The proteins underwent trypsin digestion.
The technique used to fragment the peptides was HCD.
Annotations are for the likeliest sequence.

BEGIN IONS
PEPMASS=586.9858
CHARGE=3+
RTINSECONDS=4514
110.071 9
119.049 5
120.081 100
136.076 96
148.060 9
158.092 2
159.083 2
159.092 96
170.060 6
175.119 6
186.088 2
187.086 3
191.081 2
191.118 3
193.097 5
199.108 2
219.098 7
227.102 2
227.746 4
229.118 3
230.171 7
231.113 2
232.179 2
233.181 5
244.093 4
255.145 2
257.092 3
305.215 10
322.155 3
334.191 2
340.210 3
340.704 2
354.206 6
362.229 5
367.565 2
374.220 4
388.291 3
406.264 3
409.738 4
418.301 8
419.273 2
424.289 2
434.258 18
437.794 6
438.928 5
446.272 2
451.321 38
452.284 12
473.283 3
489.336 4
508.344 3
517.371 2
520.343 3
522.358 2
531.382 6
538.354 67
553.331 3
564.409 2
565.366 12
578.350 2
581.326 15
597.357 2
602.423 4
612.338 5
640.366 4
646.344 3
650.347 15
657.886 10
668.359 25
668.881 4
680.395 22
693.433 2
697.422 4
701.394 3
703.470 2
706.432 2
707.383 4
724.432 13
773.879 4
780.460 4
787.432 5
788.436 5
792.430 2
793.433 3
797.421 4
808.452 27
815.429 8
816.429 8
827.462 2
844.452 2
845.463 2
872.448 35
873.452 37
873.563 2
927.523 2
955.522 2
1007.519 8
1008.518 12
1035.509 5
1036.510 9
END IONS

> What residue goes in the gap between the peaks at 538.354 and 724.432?
Spacing 186.078 -> tryptophan (W), residue mass 186.079.

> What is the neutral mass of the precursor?
The value is 1757.936 Da, the product of (m/z − 1.00728) and 3.

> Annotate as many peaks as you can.
451.321 = y1; 538.354 = y2; 724.432 = y3; 434.258 = b1; 581.326 = b2; 668.359 = b3; 815.429 = b4; 872.448 = b5; 1035.509 = b6; 520.343 = y2-H2O; 354.206 = y3-NH3++; 650.347 = b3-H2O; 797.421 = b4-H2O; 406.264 = a1; 553.331 = a2; 640.366 = a3; 787.432 = a4; 844.452 = a5; 1007.519 = a6; 120.081 = Imm-F; 136.076 = Imm-Y; 159.092 = Imm-W; 305.215 = intact tag; 788.436 = a4 M+1; 816.429 = b4 M+1; 845.463 = a5 M+1; 873.452 = b5 M+1

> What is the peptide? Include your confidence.
[TMTpro]-EFSFGYWSK[TMTpro]
Estimated probability: 0.99
Other candidates: none close

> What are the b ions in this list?
b1, b2, b3, b4, b5 and b6.